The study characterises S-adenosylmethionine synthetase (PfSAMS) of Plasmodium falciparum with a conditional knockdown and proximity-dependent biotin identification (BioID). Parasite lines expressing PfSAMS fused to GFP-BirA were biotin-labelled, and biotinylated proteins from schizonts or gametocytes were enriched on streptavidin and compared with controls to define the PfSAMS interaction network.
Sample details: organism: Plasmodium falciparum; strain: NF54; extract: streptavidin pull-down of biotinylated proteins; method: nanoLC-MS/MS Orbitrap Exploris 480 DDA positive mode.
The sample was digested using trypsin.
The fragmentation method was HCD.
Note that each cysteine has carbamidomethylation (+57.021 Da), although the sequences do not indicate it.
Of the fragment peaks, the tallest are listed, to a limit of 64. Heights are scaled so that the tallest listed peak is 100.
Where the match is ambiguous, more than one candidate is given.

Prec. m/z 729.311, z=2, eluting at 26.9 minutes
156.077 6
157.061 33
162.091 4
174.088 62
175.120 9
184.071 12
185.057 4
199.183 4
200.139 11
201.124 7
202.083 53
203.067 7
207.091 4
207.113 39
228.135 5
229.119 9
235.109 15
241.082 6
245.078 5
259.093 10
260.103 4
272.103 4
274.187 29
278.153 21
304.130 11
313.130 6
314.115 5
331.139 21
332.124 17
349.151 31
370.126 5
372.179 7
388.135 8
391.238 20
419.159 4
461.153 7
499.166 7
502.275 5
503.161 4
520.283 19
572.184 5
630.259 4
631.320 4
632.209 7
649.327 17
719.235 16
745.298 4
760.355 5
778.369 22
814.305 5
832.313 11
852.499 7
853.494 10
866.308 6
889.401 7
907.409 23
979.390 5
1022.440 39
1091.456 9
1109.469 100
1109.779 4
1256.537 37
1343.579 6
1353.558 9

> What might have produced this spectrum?
NSFSDEEEELMK, probability 99%

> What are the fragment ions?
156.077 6 ?
157.061 33 ?
162.091 4 ?
174.088 62 a2
175.120 9 ?
184.071 12 b2-H2O
185.057 4 b2-NH3
199.183 4 ?
200.139 11 ?
201.124 7 ?
202.083 53 b2
203.067 7 int SD
207.091 4 ?
207.113 39 int SF-CO
228.135 5 ?
229.119 9 ?
235.109 15 int SF
241.082 6 int EE-H2O
245.078 5 int DE
259.093 10 int EE
260.103 4 ?
272.103 4 ?
274.187 29 ?
278.153 21 y2
304.130 11 ?
313.130 6 ?
314.115 5 ?
331.139 21 b3-H2O
332.124 17 b3-NH3
349.151 31 b3
370.126 5 int EEE-H2O
372.179 7 int EEL
388.135 8 int EEE
391.238 20 y3
419.159 4 b4-NH3
461.153 7 int SDEE
499.166 7 ?
502.275 5 y4-H2O
503.161 4 int DEEE
520.283 19 y4
572.184 5 ?
630.259 4 ?
631.320 4 y5-H2O
632.209 7 ?
649.327 17 y5
719.235 16 ?
745.298 4 ?
760.355 5 y6-H2O
778.369 22 y6
814.305 5 ?
832.313 11 ?
852.499 7 ?
853.494 10 ?
866.308 6 ?
889.401 7 y7-H2O
907.409 23 y7
979.390 5 ?
1022.440 39 y8
1091.456 9 y9-H2O
1109.469 100 y9
1109.779 4 ?
1256.537 37 y10
1343.579 6 y11
1353.558 9 ?

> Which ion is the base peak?
Peak at m/z 1109.469, assigned y9: the last 9 residues (SDEEEELMK), charge 1+.

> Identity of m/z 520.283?
The signal at m/z 520.283 corresponds to y4, namely the last 4 residues (ELMK), charge 1+.

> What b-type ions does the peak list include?
b2 and b3.

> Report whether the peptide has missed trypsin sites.
Zero.